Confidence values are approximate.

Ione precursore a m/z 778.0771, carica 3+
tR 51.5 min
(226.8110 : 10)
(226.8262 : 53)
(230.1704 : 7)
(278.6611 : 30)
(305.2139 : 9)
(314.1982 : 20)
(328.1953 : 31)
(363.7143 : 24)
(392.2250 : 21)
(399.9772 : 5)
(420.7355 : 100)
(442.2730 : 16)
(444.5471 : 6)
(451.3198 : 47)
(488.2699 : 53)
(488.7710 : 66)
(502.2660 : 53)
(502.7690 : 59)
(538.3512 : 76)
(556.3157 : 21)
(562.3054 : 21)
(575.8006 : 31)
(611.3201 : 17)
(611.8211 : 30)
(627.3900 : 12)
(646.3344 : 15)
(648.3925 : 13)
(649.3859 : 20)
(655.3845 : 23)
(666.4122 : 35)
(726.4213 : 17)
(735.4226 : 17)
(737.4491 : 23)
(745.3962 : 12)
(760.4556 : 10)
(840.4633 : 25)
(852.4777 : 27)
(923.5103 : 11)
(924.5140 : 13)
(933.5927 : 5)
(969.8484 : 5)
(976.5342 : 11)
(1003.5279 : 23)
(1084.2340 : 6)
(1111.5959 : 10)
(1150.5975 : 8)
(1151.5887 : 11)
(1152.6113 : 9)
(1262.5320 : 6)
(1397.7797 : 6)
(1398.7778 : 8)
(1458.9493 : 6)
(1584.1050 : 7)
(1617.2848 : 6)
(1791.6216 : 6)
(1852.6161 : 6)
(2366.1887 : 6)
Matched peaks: y1 451.3198 | y2 538.3512 | y3 666.4122 | y4 737.4491 | y5 852.4777 | y6 923.5103 | y8 1111.5959 | b1 442.2730 | b2 556.3157 | b2++ 278.6611 | b3 655.3845 | b3++ 328.1953 | b4 726.4213 | b4++ 363.7143 | b5++ 392.2250 | b6 840.4633 | b6++ 420.7355 | b7 1003.5279 | b7++ 502.2660 | b8 1150.5975 | b8++ 575.8006 | b9++ 611.3201 | y3-NH3 649.3859 | a3 627.3900 | whole tag 305.2139 | b7++ isotope 502.7690
Putative peptide: [TMTpro]-HNVAGGYFASTADAQSK[TMTpro] - 0.99
Elemental formula: C90[13C]14H160N24[15N]4O32
Error: -0.4 ppm
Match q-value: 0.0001
From protein: Fibrinogen C-terminal domain-containing protein (Bd2579, Q6MK34)
Protein positions: 137-153
Organism: Bdellovibrio bacteriovorus
Residues whose order the peaks leave open: S10-T11

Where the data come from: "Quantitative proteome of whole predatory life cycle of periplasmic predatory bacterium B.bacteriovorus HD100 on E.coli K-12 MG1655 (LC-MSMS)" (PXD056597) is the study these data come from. Species sampled: Bdellovibrio bacteriovorus HD100. Sample conditions: strain: HD100 and K-12 MG1655; material: cell pellet; genotype: wild type; medium: Ca/HEPES buffer. The digest was prepared with trypsin. Spectrometer: Orbitrap Fusion Lumos.